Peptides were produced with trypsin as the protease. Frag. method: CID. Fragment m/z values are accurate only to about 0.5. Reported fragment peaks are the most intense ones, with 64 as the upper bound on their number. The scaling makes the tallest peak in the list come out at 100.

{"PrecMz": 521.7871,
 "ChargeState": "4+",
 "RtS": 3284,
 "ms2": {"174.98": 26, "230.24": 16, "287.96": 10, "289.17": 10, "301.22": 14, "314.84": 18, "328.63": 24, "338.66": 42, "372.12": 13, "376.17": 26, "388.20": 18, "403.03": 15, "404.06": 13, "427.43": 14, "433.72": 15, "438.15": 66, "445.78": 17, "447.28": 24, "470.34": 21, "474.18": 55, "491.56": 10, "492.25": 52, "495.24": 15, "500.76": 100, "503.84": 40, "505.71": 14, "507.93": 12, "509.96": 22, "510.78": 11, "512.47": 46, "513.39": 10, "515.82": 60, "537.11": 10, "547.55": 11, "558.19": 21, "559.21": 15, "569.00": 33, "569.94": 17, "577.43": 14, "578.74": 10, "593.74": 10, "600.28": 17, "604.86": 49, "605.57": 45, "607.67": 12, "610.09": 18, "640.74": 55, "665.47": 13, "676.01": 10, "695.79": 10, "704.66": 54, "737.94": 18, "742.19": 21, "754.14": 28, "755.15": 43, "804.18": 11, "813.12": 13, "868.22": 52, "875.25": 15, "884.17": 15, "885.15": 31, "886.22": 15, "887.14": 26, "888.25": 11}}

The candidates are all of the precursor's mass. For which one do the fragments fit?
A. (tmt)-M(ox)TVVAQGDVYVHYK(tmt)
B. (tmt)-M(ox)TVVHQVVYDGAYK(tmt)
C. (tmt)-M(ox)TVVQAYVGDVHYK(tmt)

Chosen: C ((tmt)-M(ox)TVVQAYVGDVHYK(tmt)). Looking at matched b and y ions, we get 13 for A, 11 for B and 17 for C.

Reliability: very high
Peak labels: [(640.74, "y9^2"), (704.66, "y10^2 or b11^2"), (605.57, "y8^2"), (338.66, "y3^2 or b4^2"), (376.17, "y1"), (577.43, "b3"), (804.18, "y12^2")]